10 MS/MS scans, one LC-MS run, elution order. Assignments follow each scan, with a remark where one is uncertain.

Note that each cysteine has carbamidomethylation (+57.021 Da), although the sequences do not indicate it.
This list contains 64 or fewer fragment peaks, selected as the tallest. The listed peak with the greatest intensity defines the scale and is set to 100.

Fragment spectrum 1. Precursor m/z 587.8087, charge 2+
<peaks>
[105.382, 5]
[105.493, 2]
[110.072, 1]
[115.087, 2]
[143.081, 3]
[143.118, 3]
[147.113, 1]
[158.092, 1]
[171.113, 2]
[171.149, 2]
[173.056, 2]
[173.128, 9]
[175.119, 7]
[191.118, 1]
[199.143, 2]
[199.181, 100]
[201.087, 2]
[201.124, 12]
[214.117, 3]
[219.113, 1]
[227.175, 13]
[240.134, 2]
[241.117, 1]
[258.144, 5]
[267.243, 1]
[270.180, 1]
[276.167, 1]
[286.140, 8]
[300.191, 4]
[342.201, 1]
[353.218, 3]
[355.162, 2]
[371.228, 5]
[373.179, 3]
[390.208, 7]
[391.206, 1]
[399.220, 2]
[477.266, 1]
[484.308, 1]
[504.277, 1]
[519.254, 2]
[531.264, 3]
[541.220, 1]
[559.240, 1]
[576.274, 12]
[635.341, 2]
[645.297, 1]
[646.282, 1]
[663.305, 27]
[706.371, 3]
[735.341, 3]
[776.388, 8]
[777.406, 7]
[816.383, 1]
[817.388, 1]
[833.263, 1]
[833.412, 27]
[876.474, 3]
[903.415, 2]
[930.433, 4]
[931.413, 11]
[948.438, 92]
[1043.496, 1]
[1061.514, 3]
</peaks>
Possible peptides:
1. LLDCQWLAR - 0.55
Fragment matches: 175.119 (y1) | 833.412 (y6) | 948.438 (y7) | 1061.514 (y8) | 531.264 (y8++) | 227.175 (b2) | 342.201 (b3) | 816.383 (b6) | 158.092 (y1-NH3) | 930.433 (y7-H2O) | 931.413 (y7-NH3) | 1043.496 (y8-H2O) | 199.181 (a2)

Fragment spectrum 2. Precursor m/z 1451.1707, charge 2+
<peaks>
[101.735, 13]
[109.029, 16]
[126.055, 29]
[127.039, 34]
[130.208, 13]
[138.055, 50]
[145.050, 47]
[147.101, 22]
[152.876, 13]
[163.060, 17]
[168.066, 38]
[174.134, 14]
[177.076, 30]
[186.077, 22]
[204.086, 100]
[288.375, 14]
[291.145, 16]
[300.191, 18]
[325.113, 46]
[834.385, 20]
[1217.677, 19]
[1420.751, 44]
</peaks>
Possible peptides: unknown

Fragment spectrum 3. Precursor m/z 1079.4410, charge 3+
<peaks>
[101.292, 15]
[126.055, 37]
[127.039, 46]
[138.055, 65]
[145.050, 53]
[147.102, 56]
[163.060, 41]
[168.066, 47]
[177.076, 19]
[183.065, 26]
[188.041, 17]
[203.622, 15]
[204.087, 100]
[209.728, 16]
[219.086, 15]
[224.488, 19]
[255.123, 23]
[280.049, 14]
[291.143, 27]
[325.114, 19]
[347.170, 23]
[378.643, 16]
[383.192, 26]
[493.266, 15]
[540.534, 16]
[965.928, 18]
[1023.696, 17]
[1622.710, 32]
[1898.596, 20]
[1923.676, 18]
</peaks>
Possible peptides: unassigned

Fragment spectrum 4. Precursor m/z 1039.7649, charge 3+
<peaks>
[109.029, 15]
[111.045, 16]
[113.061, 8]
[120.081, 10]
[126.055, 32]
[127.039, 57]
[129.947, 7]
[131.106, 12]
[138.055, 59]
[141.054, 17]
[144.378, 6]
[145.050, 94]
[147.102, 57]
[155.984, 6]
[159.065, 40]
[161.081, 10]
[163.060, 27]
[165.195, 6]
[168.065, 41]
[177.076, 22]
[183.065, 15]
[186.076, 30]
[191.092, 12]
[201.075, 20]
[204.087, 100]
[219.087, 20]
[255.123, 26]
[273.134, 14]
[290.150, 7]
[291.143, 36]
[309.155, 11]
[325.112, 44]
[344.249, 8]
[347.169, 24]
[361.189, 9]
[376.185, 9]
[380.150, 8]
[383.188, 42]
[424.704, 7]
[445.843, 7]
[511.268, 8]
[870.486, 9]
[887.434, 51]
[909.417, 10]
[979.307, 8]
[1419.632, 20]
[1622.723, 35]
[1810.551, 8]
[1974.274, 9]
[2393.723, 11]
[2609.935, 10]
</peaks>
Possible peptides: not identified

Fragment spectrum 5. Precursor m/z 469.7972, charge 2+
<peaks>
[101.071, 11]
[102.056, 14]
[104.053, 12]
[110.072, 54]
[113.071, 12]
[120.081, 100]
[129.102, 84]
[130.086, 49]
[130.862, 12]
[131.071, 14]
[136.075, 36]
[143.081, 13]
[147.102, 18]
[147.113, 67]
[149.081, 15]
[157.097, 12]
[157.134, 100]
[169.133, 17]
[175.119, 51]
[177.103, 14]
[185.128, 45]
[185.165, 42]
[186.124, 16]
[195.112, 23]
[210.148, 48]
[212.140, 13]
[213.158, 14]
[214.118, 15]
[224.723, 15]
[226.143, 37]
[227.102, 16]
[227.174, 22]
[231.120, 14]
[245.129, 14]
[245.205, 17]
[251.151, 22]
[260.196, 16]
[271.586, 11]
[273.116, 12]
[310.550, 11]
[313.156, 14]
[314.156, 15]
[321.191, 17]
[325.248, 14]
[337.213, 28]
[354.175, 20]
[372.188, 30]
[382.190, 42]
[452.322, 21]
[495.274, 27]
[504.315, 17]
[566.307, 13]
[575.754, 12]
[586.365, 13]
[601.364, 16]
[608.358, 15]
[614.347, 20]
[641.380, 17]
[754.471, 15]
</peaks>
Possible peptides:
1. ALLHMLLK - 0.90
Fragment matches: 147.113 (y1) | 260.196 (y2) | 504.315 (y4) | 641.380 (y5) | 321.191 (y5++) | 754.471 (y6) | 185.128 (b2) | 566.307 (b5) | 129.102 (y1-H2O) | 130.086 (y1-NH3) | 157.134 (a2) | 382.190 (internal LHM) | 495.274 (internal LLHM) | 104.053 (M immonium) | 110.072 (H immonium)

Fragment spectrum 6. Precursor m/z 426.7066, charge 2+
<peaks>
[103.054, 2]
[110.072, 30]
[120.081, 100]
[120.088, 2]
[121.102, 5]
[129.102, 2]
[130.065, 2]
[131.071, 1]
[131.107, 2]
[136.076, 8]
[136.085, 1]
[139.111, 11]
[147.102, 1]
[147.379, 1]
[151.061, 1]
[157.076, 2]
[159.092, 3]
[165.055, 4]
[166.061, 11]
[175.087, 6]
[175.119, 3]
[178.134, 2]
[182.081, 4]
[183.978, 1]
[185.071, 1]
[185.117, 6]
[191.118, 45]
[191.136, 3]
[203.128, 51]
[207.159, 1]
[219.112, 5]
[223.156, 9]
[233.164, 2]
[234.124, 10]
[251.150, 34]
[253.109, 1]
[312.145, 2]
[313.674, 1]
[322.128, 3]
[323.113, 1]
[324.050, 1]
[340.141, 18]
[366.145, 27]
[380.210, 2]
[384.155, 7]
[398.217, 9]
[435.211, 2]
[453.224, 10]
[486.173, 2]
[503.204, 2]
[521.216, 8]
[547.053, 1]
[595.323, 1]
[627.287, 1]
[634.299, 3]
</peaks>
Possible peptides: not identified

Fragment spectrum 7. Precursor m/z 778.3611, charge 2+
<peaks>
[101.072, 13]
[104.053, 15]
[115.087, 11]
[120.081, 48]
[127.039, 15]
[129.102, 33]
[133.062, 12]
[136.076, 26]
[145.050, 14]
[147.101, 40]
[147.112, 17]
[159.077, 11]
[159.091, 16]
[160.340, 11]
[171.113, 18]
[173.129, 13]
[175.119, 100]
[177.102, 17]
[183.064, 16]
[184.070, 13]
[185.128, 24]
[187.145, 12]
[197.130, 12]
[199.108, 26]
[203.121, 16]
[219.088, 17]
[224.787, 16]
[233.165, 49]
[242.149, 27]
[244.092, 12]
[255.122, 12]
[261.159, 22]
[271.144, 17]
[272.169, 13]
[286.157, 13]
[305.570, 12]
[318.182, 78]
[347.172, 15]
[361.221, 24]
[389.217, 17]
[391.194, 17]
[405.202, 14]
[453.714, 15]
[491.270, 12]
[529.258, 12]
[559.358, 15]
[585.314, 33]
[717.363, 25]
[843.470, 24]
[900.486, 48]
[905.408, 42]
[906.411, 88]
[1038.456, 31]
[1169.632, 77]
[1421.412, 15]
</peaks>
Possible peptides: no reliable match

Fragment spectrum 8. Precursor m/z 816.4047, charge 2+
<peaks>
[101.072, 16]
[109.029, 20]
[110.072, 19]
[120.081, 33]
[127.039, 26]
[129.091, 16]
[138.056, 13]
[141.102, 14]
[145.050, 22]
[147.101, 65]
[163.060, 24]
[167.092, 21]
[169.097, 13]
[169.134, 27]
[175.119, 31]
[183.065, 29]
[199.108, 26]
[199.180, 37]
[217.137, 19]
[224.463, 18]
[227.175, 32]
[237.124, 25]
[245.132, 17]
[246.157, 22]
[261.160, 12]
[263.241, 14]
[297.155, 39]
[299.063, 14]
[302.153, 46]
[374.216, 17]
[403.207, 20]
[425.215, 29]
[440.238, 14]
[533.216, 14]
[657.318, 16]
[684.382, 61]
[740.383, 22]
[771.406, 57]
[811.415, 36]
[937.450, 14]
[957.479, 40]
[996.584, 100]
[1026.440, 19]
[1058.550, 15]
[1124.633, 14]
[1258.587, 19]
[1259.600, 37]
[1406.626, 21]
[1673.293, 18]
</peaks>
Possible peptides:
1. LMGAGGSTWSPALGGGGR - 0.99
Fragment matches: 175.119 (y1) | 403.207 (y5) | 684.382 (y8) | 771.406 (y9) | 957.479 (y10) | 1058.550 (y11) | 1259.600 (y14) | 245.132 (b2) | 302.153 (b3) | 657.318 (y15-NH3++) | 217.137 (a2)

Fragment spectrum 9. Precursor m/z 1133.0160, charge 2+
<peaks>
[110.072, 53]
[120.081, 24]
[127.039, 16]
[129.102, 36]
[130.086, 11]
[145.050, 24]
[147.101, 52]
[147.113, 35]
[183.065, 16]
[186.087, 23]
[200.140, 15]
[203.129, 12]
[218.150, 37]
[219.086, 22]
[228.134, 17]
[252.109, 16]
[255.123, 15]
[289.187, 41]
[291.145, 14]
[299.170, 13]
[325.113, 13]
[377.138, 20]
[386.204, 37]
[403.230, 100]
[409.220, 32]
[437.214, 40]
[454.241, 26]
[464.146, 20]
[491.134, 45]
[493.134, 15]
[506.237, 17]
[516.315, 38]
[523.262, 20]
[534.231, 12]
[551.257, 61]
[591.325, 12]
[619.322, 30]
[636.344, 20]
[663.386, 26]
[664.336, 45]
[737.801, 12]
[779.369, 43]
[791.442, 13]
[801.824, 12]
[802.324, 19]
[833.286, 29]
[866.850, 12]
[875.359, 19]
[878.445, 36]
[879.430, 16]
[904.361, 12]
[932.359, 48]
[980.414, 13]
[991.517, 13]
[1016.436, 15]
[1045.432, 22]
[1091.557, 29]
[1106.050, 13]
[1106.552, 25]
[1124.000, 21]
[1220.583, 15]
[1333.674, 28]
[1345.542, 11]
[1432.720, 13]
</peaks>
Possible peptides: unknown

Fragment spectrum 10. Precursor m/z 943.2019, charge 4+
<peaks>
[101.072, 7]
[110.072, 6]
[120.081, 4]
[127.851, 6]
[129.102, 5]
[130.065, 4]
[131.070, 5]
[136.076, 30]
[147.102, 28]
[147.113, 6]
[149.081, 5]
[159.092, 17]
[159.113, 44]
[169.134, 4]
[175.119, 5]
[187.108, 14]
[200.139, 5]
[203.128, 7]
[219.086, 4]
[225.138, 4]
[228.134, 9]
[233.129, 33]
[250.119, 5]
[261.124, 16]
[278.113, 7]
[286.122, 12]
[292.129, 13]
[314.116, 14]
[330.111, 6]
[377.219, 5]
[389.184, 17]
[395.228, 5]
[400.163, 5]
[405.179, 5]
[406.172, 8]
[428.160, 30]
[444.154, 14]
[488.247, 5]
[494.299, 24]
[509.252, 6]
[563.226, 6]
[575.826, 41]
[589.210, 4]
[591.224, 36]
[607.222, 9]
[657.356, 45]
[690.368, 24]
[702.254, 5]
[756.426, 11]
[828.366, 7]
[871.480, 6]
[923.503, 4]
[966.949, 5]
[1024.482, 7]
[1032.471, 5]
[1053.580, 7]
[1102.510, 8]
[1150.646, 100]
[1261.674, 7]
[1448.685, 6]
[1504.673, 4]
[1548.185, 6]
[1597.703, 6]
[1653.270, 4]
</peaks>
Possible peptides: no reliable match

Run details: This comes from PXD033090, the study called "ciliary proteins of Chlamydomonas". Sample origin: Chlamydomonas reinhardtii. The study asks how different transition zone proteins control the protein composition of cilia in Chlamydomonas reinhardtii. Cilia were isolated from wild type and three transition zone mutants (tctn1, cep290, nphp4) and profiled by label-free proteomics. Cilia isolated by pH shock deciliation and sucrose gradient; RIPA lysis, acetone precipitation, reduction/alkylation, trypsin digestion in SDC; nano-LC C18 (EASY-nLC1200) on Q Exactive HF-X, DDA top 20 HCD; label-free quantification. Sample details: strain: 21gr (CC-1690, mt+); genotype: wild type; material: cilia. Proteins were proteolysed with trypsin. Fragmentation mode: HCD.